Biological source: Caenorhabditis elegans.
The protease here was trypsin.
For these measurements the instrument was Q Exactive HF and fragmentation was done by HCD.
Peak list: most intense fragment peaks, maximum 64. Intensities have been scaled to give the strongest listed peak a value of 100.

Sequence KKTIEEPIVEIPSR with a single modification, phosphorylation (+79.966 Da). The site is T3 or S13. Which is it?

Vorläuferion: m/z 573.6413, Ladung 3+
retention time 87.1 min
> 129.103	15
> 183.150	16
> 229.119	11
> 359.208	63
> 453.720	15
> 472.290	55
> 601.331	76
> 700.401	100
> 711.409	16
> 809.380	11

The peptide is KKT(ph)IEEPIVEIPSR, with the modification on T3. What is seen for y3+ at 359.208, y5+ at 601.331 and y6+ at 700.401 fits T3 and does not fit S13.

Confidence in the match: very strong
Matched peaks: 129.103: b2++, 229.119: int(VE), 359.208: y3+, 453.720: b7++, 472.290: y4+, 601.331: y5+, 700.401: y6+, 711.409: b6-H3PO4+, 809.380: b6+